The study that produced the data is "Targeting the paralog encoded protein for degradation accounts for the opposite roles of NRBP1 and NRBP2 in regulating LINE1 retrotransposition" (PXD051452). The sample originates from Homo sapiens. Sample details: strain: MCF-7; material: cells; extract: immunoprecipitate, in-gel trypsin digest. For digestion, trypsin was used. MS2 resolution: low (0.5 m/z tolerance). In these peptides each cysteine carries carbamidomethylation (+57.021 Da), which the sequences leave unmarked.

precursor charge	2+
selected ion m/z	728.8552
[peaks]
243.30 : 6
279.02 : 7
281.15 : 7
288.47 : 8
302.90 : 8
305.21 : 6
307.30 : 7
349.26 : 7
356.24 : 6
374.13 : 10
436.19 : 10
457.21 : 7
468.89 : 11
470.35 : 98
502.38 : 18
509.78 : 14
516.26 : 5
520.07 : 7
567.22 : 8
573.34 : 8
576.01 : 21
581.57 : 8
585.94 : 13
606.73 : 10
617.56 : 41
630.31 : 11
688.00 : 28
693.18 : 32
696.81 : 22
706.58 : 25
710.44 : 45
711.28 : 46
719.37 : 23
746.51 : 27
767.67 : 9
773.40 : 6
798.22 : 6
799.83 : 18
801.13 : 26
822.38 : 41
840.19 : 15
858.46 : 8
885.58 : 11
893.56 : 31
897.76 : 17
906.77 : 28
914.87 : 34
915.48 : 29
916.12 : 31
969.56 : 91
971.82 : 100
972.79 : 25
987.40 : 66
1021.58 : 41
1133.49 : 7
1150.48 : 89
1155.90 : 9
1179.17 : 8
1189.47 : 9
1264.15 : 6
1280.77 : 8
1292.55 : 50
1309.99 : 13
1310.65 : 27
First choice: [Acetyl]-TYEQM[Oxidation]EFPLLK (0.80)
Peak assignments: y2-NH3 (243.30), a2 (279.02), b2 (307.30), y3-NH3 (356.24), b3 (436.19), y4 (470.35), y8-H2O(2+) (502.38), y9(2+) (576.01), y5 (617.56), b5 (711.28), y6 (746.51), b6-H2O (822.38), y7 (893.56), b7 (987.40), y8 (1021.58), y9-NH3 (1133.49), y9 (1150.48), b10-H2O (1292.55), b10 (1310.65)